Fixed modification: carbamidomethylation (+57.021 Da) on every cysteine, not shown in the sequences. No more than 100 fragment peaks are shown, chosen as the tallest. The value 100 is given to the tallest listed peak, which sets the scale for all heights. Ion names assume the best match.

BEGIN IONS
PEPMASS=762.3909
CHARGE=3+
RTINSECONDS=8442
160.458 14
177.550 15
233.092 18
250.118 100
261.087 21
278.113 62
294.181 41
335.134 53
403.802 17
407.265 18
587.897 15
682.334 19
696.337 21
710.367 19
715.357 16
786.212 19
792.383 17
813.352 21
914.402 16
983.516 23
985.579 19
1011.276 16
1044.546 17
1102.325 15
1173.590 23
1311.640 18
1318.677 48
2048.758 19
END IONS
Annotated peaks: {"y2+": 294.181, "y3+": 407.265, "y8+": 983.516, "y11+": 1318.677, "y12++": 710.367, "b2+": 278.113, "b3+": 335.134, "b2-NH3+": 261.087, "a2+": 250.118}
Best hit: NYGLFSLATPTHSNEFVLFK
P(correct): 0.90
Runners-up: -
PTMs: none; Calculated mass: 2284.1528 Da; Mass error: -0.9 ppm; Matched intensity: 53%; Bond coverage: 7 of 19; From protein: Pentraxin family member (LOC115566838, A0A671WZA6); Residues: 62-81; Organism: Sparus aurata

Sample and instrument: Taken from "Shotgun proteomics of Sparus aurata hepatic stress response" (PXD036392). Sample organism: Sparus aurata. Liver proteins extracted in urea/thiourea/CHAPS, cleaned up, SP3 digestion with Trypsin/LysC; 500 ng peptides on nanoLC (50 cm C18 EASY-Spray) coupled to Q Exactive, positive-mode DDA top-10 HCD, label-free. The sample: material: liver; trial: hypoxia; time: 48 h. The proteins had been digested by trypsin. These spectra were measured on Q Exactive.